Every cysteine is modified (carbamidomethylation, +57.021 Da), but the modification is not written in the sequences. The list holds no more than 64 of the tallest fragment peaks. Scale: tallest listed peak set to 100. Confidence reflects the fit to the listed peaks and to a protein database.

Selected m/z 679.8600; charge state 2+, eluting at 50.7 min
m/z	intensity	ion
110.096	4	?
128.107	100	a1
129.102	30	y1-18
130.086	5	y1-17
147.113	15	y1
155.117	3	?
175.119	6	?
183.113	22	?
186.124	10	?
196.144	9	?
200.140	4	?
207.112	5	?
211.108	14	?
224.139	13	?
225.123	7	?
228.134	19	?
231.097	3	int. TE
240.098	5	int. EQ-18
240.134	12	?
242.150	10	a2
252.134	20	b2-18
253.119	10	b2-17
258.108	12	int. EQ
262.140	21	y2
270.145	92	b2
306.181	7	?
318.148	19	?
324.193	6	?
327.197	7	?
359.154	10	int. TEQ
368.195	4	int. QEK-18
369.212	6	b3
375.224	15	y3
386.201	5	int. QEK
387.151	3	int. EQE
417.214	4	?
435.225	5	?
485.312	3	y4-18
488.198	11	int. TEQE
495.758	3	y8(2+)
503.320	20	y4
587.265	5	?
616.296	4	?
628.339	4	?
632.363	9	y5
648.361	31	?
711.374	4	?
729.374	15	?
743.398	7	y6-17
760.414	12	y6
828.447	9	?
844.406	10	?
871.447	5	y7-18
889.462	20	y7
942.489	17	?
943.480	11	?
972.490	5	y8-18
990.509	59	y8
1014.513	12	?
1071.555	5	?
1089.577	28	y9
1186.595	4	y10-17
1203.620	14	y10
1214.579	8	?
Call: (+42.01)-LNVTEQEKIDK - 0.99
Chemical formula: C58H99N15O22
Calculated monoisotopic mass: 1357.7089 Da
Precursor mass error: -2.5 ppm
Bonds covered: 10 of 10
Source protein: Alpha-enolase (ENO1, P06733)
Protein positions: 82-92

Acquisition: organism=Homo sapiens. The proteins were cleaved with trypsin. Precursors were fragmented using HCD.